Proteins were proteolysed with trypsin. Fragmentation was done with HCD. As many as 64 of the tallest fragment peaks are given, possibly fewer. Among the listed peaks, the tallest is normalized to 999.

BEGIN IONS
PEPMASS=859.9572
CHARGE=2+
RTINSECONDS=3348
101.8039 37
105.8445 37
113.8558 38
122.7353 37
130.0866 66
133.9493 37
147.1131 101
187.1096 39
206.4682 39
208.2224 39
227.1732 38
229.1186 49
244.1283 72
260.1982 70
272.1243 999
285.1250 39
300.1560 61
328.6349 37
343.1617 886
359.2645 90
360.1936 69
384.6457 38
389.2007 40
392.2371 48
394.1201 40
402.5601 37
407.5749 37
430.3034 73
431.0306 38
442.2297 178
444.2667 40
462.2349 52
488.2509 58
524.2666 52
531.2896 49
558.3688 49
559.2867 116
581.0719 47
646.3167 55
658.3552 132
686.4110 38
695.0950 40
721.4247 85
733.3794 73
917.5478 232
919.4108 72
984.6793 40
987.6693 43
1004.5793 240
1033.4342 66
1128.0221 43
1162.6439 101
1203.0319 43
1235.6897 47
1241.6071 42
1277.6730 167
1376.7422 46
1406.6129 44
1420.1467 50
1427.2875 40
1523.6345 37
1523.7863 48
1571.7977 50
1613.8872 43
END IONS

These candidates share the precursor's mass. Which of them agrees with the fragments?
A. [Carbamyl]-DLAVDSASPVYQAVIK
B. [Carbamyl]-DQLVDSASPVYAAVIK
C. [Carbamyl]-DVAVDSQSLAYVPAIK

A; [Carbamyl]-DLAVDSASPVYQAVIK.

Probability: 99%
Ion assignments: 130.0866 -> y1-NH3 | 147.1131 -> y1 | 244.1283 -> a2 | 260.1982 -> y2 | 272.1243 -> b2 | 343.1617 -> b3 | 359.2645 -> y3 | 360.1936 -> internal PVY | 430.3034 -> y4 | 442.2297 -> b4 | 462.2349 -> internal VYQA | 488.2509 -> internal PVYQ | 559.2867 -> internal PVYQA | 658.3552 -> internal PVYQAV | 721.4247 -> y6 | 917.5478 -> y8 | 1004.5793 -> y9 | 1162.6439 -> y11 | 1277.6730 -> y12 | 1376.7422 -> y13